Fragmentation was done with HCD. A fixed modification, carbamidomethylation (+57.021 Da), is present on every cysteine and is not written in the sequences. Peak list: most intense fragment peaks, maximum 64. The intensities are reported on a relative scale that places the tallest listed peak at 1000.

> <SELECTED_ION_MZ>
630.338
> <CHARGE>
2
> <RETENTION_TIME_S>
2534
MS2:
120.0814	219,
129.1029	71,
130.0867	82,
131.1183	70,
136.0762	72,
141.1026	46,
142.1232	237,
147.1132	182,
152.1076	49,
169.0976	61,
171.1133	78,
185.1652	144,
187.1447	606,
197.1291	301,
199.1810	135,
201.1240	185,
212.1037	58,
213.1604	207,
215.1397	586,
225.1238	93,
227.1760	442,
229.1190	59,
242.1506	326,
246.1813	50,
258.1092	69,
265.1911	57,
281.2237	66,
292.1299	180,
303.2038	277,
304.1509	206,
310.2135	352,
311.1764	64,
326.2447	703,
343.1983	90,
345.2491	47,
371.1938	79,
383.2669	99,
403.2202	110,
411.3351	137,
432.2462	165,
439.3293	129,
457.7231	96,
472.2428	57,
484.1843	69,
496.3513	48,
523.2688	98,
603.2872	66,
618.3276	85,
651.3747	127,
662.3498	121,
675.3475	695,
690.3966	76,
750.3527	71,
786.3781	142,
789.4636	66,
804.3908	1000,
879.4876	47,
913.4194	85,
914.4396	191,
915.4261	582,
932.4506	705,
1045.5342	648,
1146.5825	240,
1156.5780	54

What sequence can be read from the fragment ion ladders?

The precursor ion at m/z 630.338 carries charge 2+, so its neutral mass is 1258.661 Da.

y-ion ladder, read starting at the C-terminus, from H2O plus a proton (19.018):
y1 147.1132: +128.0954 = K
y2 246.1813: +99.0681 = V
y3 303.2038: +57.0225 = G
y4 432.2462: +129.0424 = E
y5 618.3276: +186.0814 = W
y6 675.3475: +57.0199 = G
y7 804.3908: +129.0433 = E
y8 932.4506: +128.0598 = Q
y9 1045.5342: +113.0836 = L/I
y10 1146.5825: +101.0483 = T
Gap between the last y ion and the whole peptide (MH+): 113.09 = L/I

Matched peptide: ITIQEGWEGVK. Calculated mass: 1258.656 Da. The masses do not tell L from I, so that choice is not read from the ladders.

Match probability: 99%
Fragment annotation:
129.1029 → y1-18
130.0867 → y1-17
147.1132 → y1
187.1447 → a2
197.1291 → b2-18
215.1397 → b2
242.1506 → internal-IQ
246.1813 → y2
258.1092 → internal-QE
303.2038 → y3
310.2135 → b3-18
343.1983 → internal-TIQ
371.1938 → internal-IQE
432.2462 → y4
457.7231 → y8-18(2+)
472.2428 → internal-TIQE
523.2688 → y9(2+)
618.3276 → y5
675.3475 → y6
786.3781 → y7-18
804.3908 → y7
914.4396 → y8-18
915.4261 → y8-17
932.4506 → y8
1045.5342 → y9
1146.5825 → y10